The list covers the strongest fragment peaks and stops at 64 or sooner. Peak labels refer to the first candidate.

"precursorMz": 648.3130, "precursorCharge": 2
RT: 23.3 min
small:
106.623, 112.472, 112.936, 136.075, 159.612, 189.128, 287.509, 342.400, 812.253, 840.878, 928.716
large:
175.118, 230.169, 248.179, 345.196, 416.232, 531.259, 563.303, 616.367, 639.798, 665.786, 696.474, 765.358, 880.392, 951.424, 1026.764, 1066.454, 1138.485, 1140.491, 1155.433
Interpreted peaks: y1 at 175.12; cleaved tag at 230.17; b1 at 345.20; b2 at 416.23; y4 at 531.26; b3 at 563.30; precursor-NH3²⁺ at 639.80; b5 at 765.36; y7 at 880.39; y8 at 951.42
Rank 1: [TMT6plex]-DAFSDNNQR
Match confidence: 99%
Molecular formula: C50[13C]4H83N16[15N]O20 | Theoretical neutral mass: 1294.6105 Da | Share of listed intensity explained: 54% | Bonds covered: 5 of 8 | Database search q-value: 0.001 | Observed mass: 1294.611 Da

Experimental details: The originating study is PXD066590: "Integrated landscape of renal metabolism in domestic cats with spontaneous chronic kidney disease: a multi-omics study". Material from Felis catus was analysed. Conditions of this sample: material: kidney cortex. The sample was digested using trypsin. The measurements were made on Orbitrap Fusion Lumos.